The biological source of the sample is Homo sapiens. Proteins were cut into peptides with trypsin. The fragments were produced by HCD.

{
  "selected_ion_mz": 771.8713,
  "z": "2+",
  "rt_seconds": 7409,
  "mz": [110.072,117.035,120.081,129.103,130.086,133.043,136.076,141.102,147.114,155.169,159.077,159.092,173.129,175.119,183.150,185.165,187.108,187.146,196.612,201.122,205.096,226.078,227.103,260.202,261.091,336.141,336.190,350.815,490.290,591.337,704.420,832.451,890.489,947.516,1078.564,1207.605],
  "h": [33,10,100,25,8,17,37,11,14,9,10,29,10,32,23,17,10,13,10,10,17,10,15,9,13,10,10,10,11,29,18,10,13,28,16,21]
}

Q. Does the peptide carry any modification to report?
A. Negative.

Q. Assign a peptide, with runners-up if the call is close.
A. FGMEMGWLTTELK
Conf.: 0.99

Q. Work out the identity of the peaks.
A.
F immonium	120.081
y1-H2O	129.103
y1-NH3	130.086
y1	147.114
W immonium	159.092
b2	205.096
y2	260.202
internal ME	261.091
b3	336.141
y4	490.290
y5	591.337
y6	704.420
y7	890.489
y8	947.516
y9	1078.564
y10	1207.605

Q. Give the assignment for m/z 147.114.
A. The peak at m/z 147.114 is assigned to y1, which represents the last residue (K), charge 1+.

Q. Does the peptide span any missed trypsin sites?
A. None.